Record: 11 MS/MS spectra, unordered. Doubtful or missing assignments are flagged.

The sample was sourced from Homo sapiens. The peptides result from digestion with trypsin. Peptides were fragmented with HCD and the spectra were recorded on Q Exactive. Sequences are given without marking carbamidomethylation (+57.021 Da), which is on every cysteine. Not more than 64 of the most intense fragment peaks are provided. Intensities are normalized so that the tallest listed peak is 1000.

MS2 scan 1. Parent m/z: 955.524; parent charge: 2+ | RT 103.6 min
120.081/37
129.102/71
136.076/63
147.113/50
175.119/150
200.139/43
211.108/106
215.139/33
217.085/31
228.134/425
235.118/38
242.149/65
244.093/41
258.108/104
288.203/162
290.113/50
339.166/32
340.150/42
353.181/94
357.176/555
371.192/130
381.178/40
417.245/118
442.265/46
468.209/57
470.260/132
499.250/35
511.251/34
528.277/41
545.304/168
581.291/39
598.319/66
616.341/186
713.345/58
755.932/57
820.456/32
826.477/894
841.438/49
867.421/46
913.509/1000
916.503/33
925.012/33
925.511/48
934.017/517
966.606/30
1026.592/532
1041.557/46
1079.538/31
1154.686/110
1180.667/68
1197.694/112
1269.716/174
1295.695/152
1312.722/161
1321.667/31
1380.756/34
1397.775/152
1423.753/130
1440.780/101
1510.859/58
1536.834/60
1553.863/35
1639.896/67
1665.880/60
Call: VQELQDK(+43.01)LSPLAQELR [high, 90%]
Mods: carbamylation on K7; Matched intensity: 76%; Backbone bonds with an ion: 13 of 15; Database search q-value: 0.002; Order not fixed by the main ion series: V1-Q2, P10-L11
Identified fragments: 175.119 [y1], 200.139 [a2], 211.108 [b2-NH3], 228.134 [b2], 242.149 [int(LQ)], 244.093 [int(QD)], 258.108 [int(QE)], 288.203 [y2], 339.166 [b3-H2O], 340.150 [b3-NH3], 353.181 [int(QEL-H2O)], 357.176 [b3], 371.192 [int(QEL)], 417.245 [y3], 442.265 [a4], 470.260 [b4], 499.250 [int(QELQ)], 528.277 [y4-NH3], 545.304 [y4], 581.291 [b5-NH3], 598.319 [b5], 616.341 [y5], 713.345 [b6], 826.477 [y7], 867.421 [b7-NH3], 913.509 [y8], 1026.592 [y9], 1180.667 [y10-NH3], 1197.694 [y10], 1295.695 [y11-NH3], 1312.722 [y11], 1423.753 [y12-NH3], 1440.780 [y12], 1536.834 [y13-NH3], 1553.863 [y13], 1665.880 [y14-NH3]

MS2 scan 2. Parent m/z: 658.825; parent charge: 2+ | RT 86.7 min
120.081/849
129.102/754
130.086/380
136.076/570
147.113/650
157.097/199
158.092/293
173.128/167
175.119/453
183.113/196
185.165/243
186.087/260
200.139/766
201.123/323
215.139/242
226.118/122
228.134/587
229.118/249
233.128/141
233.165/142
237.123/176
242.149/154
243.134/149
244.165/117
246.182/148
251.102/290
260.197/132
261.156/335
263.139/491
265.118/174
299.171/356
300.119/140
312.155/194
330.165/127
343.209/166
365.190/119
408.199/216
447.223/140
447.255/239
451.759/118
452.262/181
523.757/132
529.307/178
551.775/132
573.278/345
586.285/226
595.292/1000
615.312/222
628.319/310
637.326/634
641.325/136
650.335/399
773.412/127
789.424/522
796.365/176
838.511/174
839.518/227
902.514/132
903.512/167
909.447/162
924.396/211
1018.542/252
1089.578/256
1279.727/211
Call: (+43.01)-LNHLCGADFVK [high, 85%]
Mods: carbamylation on the N-terminus; Matched intensity: 22%; Backbone bonds with an ion: 7 of 10; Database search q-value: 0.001; Order not fixed by the main ion series: C5-D8
Identified fragments: 120.081 [imm(F)], 129.102 [a1], 130.086 [y1-NH3], 147.113 [y1], 157.097 [b1], 246.182 [y2], 365.190 [int(NHL)], 408.199 [b3], 523.757 [y9(2+)], 796.365 [y7], 909.447 [y8], 924.396 [b8]

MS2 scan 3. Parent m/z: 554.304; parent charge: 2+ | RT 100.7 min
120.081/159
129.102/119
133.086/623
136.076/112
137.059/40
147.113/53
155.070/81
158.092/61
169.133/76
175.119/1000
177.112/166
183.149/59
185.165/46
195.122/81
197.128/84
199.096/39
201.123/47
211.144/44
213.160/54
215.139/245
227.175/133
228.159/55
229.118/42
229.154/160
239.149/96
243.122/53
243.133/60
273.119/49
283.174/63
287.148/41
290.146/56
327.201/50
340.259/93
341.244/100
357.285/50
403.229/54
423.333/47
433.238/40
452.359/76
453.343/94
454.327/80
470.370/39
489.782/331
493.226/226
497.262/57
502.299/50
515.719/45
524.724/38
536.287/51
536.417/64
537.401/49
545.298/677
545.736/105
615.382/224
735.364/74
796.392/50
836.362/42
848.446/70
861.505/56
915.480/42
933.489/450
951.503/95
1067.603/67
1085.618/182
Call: not identified

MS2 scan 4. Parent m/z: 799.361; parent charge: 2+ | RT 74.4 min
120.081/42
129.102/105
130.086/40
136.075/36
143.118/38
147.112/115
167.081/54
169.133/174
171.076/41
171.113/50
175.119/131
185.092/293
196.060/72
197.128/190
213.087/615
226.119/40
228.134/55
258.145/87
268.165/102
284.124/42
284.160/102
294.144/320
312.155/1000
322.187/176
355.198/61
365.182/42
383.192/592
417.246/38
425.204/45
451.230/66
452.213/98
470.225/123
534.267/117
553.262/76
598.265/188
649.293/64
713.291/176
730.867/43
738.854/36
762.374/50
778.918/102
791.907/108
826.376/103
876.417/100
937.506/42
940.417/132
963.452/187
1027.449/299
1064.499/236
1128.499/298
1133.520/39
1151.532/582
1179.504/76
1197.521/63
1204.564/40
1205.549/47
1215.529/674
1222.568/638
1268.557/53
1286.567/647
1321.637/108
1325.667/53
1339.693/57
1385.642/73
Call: no peptide assigned

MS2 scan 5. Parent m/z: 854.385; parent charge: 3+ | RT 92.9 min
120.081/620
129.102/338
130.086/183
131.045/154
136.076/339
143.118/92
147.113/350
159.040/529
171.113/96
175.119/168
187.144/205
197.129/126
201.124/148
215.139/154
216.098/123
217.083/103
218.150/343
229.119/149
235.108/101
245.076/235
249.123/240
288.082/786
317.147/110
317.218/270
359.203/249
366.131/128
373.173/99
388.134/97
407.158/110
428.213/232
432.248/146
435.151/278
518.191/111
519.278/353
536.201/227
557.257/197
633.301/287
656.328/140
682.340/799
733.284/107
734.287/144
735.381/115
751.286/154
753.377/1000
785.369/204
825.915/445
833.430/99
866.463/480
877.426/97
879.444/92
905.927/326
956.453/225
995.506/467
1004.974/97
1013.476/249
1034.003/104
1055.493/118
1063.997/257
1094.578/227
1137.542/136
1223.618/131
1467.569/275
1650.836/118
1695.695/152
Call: (+43.01)-DEFTNTCPSDKEVEIAYSDVAK [high, 90%]
Mods: carbamylation on the N-terminus; Matched intensity: 84%; Backbone bonds with an ion: 18 of 21; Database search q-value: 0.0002; Order not fixed by the main ion series: P8-K11
Identified fragments: 120.081 [imm(F)], 129.102 [y1-H2O], 130.086 [y1-NH3], 131.045 [a1], 136.076 [imm(Y)], 143.118 [int(VA-CO)], 147.113 [y1], 159.040 [b1], 171.113 [int(VA)], 201.124 [y2-NH3], 216.098 [int(TN)], 218.150 [y2], 229.119 [int(EV)], 235.108 [int(AY)], 249.123 [int(FT)], 288.082 [b2], 317.147 [int(TNT)], 317.218 [y3], 366.131 [int(YSD)], 373.173 [int(DKE)], 407.158 [a3], 428.213 [int(PSDK)], 432.248 [y4], 435.151 [b3], 518.191 [b4-H2O], 519.278 [y5], 536.201 [b4], 557.257 [int(PSDKE)], 656.328 [int(PSDKEV)], 682.340 [y6], 733.284 [b6-H2O], 734.287 [b12(2+)], 751.286 [b6], 753.377 [y7], 825.915 [y15(2+)], 866.463 [y8], 905.927 [y16(2+)], 956.453 [y17(2+)], 995.506 [y9], 1013.476 [y18(2+)], 1055.493 [y19-NH3(2+)], 1063.997 [y19(2+)], 1094.578 [y10], 1137.542 [y20(2+)], 1223.618 [y11], 1467.569 [b12], 1650.836 [y15], 1695.695 [b14]

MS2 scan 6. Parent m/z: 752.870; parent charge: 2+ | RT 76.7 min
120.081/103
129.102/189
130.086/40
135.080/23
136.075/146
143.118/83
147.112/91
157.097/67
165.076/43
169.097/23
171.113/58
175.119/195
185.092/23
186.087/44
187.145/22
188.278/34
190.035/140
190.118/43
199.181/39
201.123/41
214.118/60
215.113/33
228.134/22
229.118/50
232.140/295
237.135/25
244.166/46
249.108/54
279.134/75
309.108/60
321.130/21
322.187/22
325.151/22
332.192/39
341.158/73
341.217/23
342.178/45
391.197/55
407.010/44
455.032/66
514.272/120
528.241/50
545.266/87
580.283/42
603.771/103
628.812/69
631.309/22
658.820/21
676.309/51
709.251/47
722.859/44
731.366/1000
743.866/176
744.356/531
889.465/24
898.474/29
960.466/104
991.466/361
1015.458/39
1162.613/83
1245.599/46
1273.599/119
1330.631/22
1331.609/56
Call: (+43.01)-LSNRPAFMPSEGR [high, 90%]
Mods: carbamylation on the N-terminus; Matched intensity: 46%; Backbone bonds with an ion: 7 of 12; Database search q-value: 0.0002; Order not fixed by the main ion series: N3-R4, P5-F7, P9-E11
Identified fragments: 120.081 [imm(F)], 129.102 [a1], 157.097 [b1], 169.097 [int(PA)], 175.119 [y1], 185.092 [int(PS)], 215.113 [y2-NH3], 232.140 [y2], 514.272 [b4], 528.241 [y5-NH3], 545.266 [y5], 631.309 [y11(2+)], 676.309 [y6], 743.866 [precursor-H2O(2+)], 744.356 [precursor-NH3(2+)], 960.466 [b8], 991.466 [y9], 1245.599 [a11], 1273.599 [b11], 1330.631 [b12], 1331.609 [y12-NH3]

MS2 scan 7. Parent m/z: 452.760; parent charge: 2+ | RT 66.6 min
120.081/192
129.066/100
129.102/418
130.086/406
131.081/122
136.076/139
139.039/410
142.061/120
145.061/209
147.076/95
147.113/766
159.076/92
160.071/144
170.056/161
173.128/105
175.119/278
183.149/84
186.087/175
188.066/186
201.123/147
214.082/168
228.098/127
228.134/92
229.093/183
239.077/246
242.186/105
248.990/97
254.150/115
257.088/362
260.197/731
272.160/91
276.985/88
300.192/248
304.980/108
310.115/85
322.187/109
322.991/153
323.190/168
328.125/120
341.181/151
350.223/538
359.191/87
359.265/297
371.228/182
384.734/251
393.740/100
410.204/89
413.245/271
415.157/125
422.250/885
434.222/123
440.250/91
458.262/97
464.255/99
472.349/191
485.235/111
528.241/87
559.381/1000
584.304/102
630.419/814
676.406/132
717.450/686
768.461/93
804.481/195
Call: (+43.01)-GSSASLVLK [high, 90%]
Mods: carbamylation on the N-terminus; Matched intensity: 59%; Backbone bonds with an ion: 8 of 8; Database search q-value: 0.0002; Order not fixed by the main ion series: none
Identified fragments: 129.102 [y1-H2O], 130.086 [y1-NH3], 131.081 [int(SA-CO)], 147.113 [y1], 159.076 [int(SA)], 160.071 [a2], 170.056 [b2-H2O], 173.128 [int(SL-CO)], 188.066 [b2], 201.123 [int(SL)], 242.186 [y2-H2O], 254.150 [int(ASL-H2O)], 257.088 [b3-H2O], 260.197 [y2], 272.160 [int(ASL)], 300.192 [int(SLV)], 328.125 [b4-H2O], 350.223 [y7-H2O(2+)], 359.191 [int(SASL)], 359.265 [y3], 371.228 [int(ASLV)], 393.740 [y8-H2O(2+)], 415.157 [b5-H2O], 472.349 [y4], 528.241 [b6-H2O], 559.381 [y5], 630.419 [y6], 717.450 [y7], 804.481 [y8]

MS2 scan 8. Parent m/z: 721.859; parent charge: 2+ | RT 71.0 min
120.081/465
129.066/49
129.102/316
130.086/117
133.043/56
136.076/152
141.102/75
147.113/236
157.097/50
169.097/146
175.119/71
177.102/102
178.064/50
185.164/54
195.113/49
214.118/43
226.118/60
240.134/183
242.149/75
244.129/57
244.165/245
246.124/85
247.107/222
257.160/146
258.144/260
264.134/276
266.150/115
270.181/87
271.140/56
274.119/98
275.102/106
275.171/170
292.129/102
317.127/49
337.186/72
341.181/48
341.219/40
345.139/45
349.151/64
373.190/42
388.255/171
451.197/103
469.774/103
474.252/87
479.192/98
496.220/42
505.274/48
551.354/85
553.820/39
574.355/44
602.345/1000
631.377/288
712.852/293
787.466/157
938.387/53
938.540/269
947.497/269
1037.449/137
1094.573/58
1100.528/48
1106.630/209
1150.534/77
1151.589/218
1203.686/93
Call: QYGFCK(+27.99)GSVIQK [high, 90%]
Mods: formylation on K6; Matched intensity: 56%; Backbone bonds with an ion: 9 of 11; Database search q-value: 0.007; Order not fixed by the main ion series: Q1-Y2, S8-V9
Identified fragments: 120.081 [imm(F)], 129.102 [y1-H2O], 130.086 [y1-NH3], 133.043 [imm(C(cam))], 136.076 [imm(Y)], 147.113 [y1], 214.118 [int(K(+27.99)G)], 226.118 [int(GSV-H2O)], 242.149 [int(IQ)], 244.129 [int(GSV)], 257.160 [y2-H2O], 258.144 [y2-NH3], 264.134 [a2], 274.119 [b2-H2O], 275.102 [b2-NH3], 275.171 [y2], 292.129 [b2], 317.127 [int(CK(+27.99))], 341.219 [int(VIQ)], 349.151 [b3], 388.255 [y3], 474.252 [y8(2+)], 479.192 [b4-NH3], 496.220 [b4], 574.355 [y5], 631.377 [y6], 712.852 [precursor-H2O(2+)], 787.466 [y7], 938.387 [b8-H2O], 947.497 [y8], 1037.449 [b9-H2O], 1094.573 [y9], 1150.534 [b10-H2O], 1151.589 [y10]

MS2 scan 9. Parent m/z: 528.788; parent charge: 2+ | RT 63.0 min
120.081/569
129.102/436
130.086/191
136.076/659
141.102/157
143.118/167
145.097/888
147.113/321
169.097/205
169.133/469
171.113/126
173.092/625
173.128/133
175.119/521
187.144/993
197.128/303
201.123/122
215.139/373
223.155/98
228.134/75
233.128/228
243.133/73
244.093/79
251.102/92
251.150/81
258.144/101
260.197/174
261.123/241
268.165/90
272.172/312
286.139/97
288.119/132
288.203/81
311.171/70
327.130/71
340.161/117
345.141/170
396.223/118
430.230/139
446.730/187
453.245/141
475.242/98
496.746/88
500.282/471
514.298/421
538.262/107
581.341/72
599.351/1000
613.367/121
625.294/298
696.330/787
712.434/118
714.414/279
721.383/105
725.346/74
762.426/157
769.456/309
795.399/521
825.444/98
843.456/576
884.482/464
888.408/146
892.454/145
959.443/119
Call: TADGIVSH(+15.99)LK [moderate, 75%]
Identified fragments: 129.102 [y1-H2O], 130.086 [y1-NH3], 145.097 [a2], 147.113 [y1], 173.092 [b2], 244.093 [int(ADG)], 260.197 [y2], 286.139 [int(DGI)], 288.119 [b3], 327.130 [b4-H2O], 340.161 [int(VSH(+15.99))], 345.141 [b4], 396.223 [y3-NH3], 446.730 [b9-H2O(2+)], 453.245 [int(IVSH(+15.99))], 500.282 [y4], 581.341 [y5-H2O], 599.351 [y5], 712.434 [y6], 769.456 [y7], 884.482 [y8], 892.454 [b9-H2O]

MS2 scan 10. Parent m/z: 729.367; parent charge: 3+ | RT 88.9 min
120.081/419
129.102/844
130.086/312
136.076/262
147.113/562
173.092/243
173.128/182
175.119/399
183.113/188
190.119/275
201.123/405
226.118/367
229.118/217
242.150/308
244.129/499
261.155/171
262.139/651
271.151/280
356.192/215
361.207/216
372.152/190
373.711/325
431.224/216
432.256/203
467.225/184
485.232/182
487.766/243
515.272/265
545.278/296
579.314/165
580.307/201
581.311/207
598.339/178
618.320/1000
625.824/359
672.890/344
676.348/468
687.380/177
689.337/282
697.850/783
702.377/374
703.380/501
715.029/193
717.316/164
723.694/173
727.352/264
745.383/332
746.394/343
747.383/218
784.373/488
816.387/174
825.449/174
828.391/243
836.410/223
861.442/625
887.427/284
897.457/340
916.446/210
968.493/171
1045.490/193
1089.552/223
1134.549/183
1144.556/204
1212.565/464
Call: (+43.01)-ARPFPDGLAEDIDKGEVSAR [moderate, 75%]
Identified fragments: 120.081 [imm(F)], 175.119 [y1], 242.150 [int(GLA)], 271.151 [b2], 373.711 [y7(2+)], 431.224 [y8(2+)], 432.256 [y4], 487.766 [y9(2+)], 515.272 [b4], 545.278 [y10(2+)], 618.320 [y6], 723.694 [precursor-NH3(3+)], 727.352 [b6], 784.373 [b7], 836.410 [y16(2+)], 861.442 [y8], 897.457 [b8], 968.493 [b9], 1089.552 [y10], 1212.565 [b11]

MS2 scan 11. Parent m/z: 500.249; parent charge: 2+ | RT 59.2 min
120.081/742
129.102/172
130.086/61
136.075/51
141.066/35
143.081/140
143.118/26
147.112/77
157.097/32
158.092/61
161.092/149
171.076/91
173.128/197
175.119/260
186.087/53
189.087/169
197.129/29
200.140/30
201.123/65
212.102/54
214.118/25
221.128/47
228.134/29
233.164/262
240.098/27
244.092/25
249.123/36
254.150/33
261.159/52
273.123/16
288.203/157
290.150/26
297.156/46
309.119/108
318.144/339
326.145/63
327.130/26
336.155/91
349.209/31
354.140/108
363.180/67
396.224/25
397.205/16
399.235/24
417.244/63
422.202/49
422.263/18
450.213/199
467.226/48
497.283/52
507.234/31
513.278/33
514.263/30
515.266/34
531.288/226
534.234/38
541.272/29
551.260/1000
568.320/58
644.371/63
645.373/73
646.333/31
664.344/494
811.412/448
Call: STFITSGMR [very high, 99%]
Mods: none; Matched intensity: 64%; Backbone bonds with an ion: 6 of 8; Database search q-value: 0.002; Order not fixed by the main ion series: S1-T2, G7-M8
Identified fragments: 120.081 [imm(F)], 158.092 [y1-NH3], 161.092 [a2], 171.076 [b2-H2O], 175.119 [y1], 189.087 [b2], 221.128 [int(TF-CO)], 233.164 [int(FI-CO)], 249.123 [int(TF)], 261.159 [int(FI)], 318.144 [b3-H2O], 336.155 [b3], 363.180 [y3], 397.205 [y7-H2O(2+)], 450.213 [y4], 534.234 [y5-NH3], 551.260 [y5], 646.333 [y6-H2O], 664.344 [y6], 811.412 [y7]